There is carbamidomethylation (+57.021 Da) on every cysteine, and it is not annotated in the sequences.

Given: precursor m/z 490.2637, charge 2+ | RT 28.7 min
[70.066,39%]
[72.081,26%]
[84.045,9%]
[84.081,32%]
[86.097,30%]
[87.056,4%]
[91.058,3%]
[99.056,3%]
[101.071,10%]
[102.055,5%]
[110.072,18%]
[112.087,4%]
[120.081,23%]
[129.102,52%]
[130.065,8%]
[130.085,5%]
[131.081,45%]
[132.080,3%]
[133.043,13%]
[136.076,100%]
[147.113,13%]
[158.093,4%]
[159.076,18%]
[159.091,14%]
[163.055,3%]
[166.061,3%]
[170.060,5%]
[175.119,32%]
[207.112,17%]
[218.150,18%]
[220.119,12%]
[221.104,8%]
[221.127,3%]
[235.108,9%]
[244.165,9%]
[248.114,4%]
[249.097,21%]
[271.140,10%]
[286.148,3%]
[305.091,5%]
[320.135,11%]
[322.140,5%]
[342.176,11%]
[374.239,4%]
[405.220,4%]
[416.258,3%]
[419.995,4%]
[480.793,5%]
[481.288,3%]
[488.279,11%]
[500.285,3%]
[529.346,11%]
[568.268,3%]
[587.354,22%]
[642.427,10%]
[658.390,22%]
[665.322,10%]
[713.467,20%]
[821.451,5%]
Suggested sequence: SAYAVNGVAK (99%)
PTMs: none
Bond coverage: 7 of 9
Protein: Cathepsin B-like cysteine proteinase (DPMN_021154, A0A9D4SAV5)
Precursor neutral mass: 978.513 Da
Residues whose order the peaks leave open: S1-A2, G7-V8
Fragment assignments:
72.081 → Imm-V
84.081 → Imm-K-NH3
87.056 → Imm-N
129.102 → y1-H2O
130.085 → y1-NH3
131.081 → a2
136.076 → Imm-Y
147.113 → y1
159.076 → b2
218.150 → y2
271.140 → internal VNG
322.140 → b3
342.176 → internal AVNG
374.239 → y4
488.279 → y5
587.354 → y6
658.390 → y7
821.451 → y8

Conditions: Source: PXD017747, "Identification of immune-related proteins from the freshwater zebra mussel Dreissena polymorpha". Material from Dreissena polymorpha was analysed. Enzymatic digestion was performed using trypsin. The mass spectrometer used for acquisition was Q Exactive HF.